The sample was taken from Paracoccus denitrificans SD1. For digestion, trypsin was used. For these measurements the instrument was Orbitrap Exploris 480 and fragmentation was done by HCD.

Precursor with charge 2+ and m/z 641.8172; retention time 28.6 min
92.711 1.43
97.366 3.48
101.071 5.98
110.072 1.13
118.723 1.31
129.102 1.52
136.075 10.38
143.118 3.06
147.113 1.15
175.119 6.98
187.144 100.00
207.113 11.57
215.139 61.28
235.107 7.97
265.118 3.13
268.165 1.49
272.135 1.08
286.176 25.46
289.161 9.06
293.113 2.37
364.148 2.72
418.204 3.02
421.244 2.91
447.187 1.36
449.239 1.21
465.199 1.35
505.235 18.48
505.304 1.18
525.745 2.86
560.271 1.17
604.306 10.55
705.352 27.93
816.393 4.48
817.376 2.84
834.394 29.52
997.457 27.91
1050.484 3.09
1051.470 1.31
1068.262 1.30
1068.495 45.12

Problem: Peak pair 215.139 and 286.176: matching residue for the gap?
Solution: Measured gap 71.037 versus residue mass 71.037: a match to alanine (A).

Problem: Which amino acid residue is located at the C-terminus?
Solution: It is arginine (R).

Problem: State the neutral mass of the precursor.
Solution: Multiplying (m/z − 1.00728) by 2 gives a neutral mass of 1281.620 Da.

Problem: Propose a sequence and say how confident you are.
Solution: {"TLAYETVSENR": "99%"}

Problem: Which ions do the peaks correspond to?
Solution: 136.075: imm Y | 175.119: y1+ | 187.144: a2+ | 207.113: AY-CO internal | 215.139: b2+ | 235.107: AY internal | 265.118: YE-CO internal | 268.165: b3-H2O+ | 272.135: y2-NH3+ | 286.176: b3+ | 289.161: y2+ | 293.113: YE internal | 364.148: AYE internal | 418.204: y3+ | 421.244: a4+ | 449.239: b4+ | 465.199: AYET internal | 505.235: y4+ | 525.745: y9-H2O++ | 560.271: b5-H2O+ | 604.306: y5+ | 705.352: y6+ | 834.394: y7+ | 997.457: y8+ | 1050.484: y9-H2O+ | 1051.470: y9-NH3+ | 1068.495: y9+

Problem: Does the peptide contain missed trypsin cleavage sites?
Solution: No missed sites.

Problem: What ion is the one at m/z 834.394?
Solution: It is y7+ at m/z 834.394: the last 7 residues (ETVSENR), charge 1+.

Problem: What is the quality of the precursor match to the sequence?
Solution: Against the calculated m/z of 641.8173, the error is -0.2 ppm.

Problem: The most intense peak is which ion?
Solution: m/z 187.144 corresponds to a2+, i.e. the first 2 residues (TL), charge 1+, minus CO.